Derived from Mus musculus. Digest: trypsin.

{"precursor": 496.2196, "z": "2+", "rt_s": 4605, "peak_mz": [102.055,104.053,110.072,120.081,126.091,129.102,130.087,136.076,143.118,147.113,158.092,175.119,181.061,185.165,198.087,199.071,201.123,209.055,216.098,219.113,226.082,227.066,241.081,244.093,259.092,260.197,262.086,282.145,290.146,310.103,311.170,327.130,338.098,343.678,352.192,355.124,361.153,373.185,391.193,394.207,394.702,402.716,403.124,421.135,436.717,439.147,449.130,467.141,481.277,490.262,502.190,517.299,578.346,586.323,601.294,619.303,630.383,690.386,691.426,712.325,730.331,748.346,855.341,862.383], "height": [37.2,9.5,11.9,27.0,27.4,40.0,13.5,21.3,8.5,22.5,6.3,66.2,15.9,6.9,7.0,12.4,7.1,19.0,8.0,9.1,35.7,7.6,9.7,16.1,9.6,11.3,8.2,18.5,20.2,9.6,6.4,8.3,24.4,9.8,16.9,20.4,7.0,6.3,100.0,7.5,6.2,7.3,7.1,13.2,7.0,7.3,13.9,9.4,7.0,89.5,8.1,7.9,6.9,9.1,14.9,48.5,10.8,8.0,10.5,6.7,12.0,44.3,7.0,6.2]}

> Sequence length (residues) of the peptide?
Length: 8 residues.

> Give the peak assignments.
102.06 a1 | 158.09 y1-17 | 175.12 y1 | 201.12 internal VT | 216.10 a2 | 226.08 b2-18 | 227.07 b2-17 | 241.08 internal EE-18 | 244.09 b2 | 259.09 internal EE | 290.15 y2 | 355.12 b3-18 | 373.19 y3-18 | 391.19 y3 | 490.26 y4 | 601.29 y5-18 | 619.30 y5 | 730.33 y6-18 | 748.35 y6 | 862.38 y7

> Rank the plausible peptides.
ENEEVTDR
Confidence in the match: 0.99
Other possibilities: -

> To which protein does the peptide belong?
Sarcoplasmic/endoplasmic reticulum calcium ATPase 1 (Atp2a1, Q8R429), residues 644 to 651.

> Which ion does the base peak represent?
m/z 391.193: y3, the last 3 residues (TDR), charge 1+.

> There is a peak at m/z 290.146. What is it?
The annotation at m/z 290.146 is y2, which stands for the last 2 residues (DR), charge 1+.